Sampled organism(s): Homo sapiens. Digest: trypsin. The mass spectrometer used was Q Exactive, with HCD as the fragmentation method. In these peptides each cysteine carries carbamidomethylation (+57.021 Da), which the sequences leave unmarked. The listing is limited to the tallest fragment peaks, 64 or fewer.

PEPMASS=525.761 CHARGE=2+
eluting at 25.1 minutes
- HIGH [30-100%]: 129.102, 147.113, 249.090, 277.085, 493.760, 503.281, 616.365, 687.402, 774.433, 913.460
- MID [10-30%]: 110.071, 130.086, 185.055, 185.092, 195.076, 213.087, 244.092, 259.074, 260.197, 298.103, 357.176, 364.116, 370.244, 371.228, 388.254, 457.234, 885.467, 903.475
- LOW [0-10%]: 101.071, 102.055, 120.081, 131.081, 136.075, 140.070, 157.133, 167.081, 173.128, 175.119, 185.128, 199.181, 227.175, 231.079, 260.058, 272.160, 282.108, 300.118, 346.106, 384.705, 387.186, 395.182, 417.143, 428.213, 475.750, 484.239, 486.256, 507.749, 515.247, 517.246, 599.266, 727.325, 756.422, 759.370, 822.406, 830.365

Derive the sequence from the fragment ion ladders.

The precursor's neutral mass is 1049.507 Da, given m/z 525.761 and charge 2+.

y series, C-terminal end first, starting from the mass of water plus a proton (19.018):
y1 147.113: +128.095 = K
y2 260.197: +113.084 = L/I
y3 388.254: +128.057 = Q
y4 503.281: +115.027 = D
y5 616.365: +113.084 = L/I
y6 687.402: +71.037 = A
y7 774.433: +87.031 = S
y8 903.475: +129.042 = E
Remaining mass between the last y ion and MH+: 147.04 = M(+15.99)

b ions, from the N-terminus, starting at a proton (1.007):
b2 277.085: +276.078 = a gap that fits E + M(+15.99) (order open)
b3 364.116: +87.031 = S

This spectrum was matched to M[Oxidation]ESALDQLK, which has a computed mass of 1049.506 Da. Note that the steps do not separate L from I.

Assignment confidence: almost certain, 99%
Marked peaks: immonium Q = 101.071 | immonium E = 102.055 | y1-H2O = 129.102 | y1-NH3 = 130.086 | y1 = 147.113 | int. AL-CO = 157.133 | int. AL = 185.128 | b2-CH4SO = 213.087 | int. DQ = 244.092 | a2 = 249.090 | b2-H2O = 259.074 | y2 = 260.197 | int. SAL = 272.160 | b2 = 277.085 | b3-CH4SO = 300.118 | b3-H2O = 346.106 | int. LDQ = 357.176 | b3 = 364.116 | y3-H2O = 370.244 | y3-NH3 = 371.228 | int. SALD = 387.186 | y3 = 388.254 | b4-H2O = 417.143 | int. ALDQ = 428.213 | b5-CH4SO = 484.239 | y4-NH3 = 486.256 | precursor-CH4SO++ = 493.760 | y4 = 503.281 | precursor-NH3++ = 517.246 | b6-CH4SO = 599.266 | y5 = 616.365 | y6 = 687.402 | b7-CH4SO = 727.325 | y7-H2O = 756.422 | y7 = 774.433 | y8-H2O = 885.467 | y8 = 903.475